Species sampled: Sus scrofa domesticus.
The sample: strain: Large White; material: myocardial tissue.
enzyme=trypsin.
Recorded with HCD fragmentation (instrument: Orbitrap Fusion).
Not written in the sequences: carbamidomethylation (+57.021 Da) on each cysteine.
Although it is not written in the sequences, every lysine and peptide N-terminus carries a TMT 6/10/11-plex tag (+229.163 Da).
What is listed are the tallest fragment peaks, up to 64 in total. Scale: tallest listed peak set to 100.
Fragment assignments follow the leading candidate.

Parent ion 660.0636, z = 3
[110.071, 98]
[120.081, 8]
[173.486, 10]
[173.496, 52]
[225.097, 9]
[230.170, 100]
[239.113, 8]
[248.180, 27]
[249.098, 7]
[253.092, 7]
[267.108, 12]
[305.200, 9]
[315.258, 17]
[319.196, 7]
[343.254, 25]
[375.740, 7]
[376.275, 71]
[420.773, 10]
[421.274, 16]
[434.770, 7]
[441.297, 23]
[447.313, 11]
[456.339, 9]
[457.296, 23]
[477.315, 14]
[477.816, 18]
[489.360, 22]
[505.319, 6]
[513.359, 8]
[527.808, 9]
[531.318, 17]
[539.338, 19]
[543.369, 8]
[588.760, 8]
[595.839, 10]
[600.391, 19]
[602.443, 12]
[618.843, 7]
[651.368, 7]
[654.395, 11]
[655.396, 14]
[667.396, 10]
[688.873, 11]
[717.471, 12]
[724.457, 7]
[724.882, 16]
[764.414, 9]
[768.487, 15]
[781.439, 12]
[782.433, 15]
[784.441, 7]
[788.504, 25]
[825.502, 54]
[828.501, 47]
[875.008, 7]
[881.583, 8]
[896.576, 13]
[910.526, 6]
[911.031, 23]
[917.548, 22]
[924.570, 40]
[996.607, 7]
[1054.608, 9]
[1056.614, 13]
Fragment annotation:
230.170 → cleaved tag
110.071 → imm H
376.275 → y1
825.502 → b6
924.570 → b7
788.504 → y5
343.254 → b1
457.296 → b2
489.360 → y2
917.548 → y6
315.258 → a1
531.318 → b8++
768.487 → b5
655.396 → b4
896.576 → a7
602.443 → y3
717.471 → y4
267.108 → HE internal
688.873 → b11++
595.839 → b9++
527.808 → y7++
1054.608 → y7
239.113 → HE-CO internal
249.098 → HE-H2O internal
ID: LNPTLGVHEADLLK
Chance of being right: 0.99
Next best: none
Modifications: only the fixed ones
Molecular formula: C84[13C]8H154N20[15N]2O25
Mass error: +1.3 ppm
Bonds covered: 12 of 13
Order taken from the database: P3-T4
Probably co-isolated: LLGSLDIDHNQYK, 3+, precursor 658.71. Ions: b2 456.339, b3 513.359, y2 539.338, b4 600.391, y3 667.396, y4 781.439, b6 828.501, b8 1056.614